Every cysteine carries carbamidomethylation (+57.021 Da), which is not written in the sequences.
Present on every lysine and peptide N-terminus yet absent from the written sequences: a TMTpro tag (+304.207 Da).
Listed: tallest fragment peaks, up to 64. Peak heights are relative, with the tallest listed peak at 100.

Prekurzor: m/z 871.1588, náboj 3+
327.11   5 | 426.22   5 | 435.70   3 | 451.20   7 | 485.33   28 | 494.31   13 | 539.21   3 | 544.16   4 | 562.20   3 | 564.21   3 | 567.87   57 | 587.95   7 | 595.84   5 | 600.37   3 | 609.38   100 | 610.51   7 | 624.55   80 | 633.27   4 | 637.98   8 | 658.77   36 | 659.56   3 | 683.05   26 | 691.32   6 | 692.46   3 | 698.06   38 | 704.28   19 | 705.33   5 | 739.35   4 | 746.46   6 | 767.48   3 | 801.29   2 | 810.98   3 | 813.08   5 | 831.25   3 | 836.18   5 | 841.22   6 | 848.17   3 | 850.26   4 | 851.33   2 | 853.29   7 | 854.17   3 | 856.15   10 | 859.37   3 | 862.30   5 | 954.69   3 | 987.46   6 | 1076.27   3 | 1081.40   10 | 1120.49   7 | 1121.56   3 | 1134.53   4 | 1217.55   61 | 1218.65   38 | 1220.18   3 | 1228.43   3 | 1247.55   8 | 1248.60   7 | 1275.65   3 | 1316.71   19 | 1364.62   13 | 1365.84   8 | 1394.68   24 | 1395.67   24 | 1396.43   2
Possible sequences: {"GTVAAPSVFIFPPSDEQLK": "99%"}
Calculated mass: 2610.4554 Da
Precursor error: -0.3 ppm
Explained intensity: 73%
Backbone bonds with an ion: 12 of 18
Protein match: Immunoglobulin kappa light chain (P0DOX7)
Protein positions: 108-126
Precursor neutral mass: 2610.455 Da
Stretches of unproven order: G1-V3, P13-Q17
Fragment ions:
| m/z | ion |
|---|---|
| 451.20 | y1 |
| 494.31 | b8(2+) |
| 544.16 | b3-H2O |
| 562.20 | b3 |
| 564.21 | y2 |
| 567.87 | b9(2+) |
| 609.38 | y8(2+) |
| 624.55 | b10(2+) |
| 633.27 | b4 |
| 683.05 | y9(2+) |
| 698.06 | b11(2+) |
| 704.28 | b5 |
| 705.33 | b5 M+1 |
| 739.35 | y10(2+) |
| 746.46 | b12(2+) |
| 801.29 | b6 |
| 813.08 | y11(2+) |
| 862.30 | y12(2+) |
| 987.46 | b8 |
| 1081.40 | b18(2+) |
| 1120.49 | y7 |
| 1121.56 | y7 M+1 |
| 1134.53 | b9 |
| 1217.55 | y8 |
| 1218.65 | y8 M+1 |
| 1247.55 | b10 |
| 1248.60 | b10 M+1 |
| 1364.62 | y9 |
| 1394.68 | b11 |
| 1395.67 | b11 M+1 |

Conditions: The sample comes from Homo sapiens. FASP tryptic digestion, TMTpro 16-plex or TMT 10-plex labelling, basic reversed-phase prefractionation into 10 concatenated fractions, nanoLC on C18 Orbitrap Fusion Lumos, data-dependent SPS-MS3 reporter quantitation. Enzyme used for proteolysis: trypsin. Spectra were acquired by CID fragmentation; the instrument was Orbitrap Fusion Lumos. The fragment scans are low resolution (about ±0.5 m/z).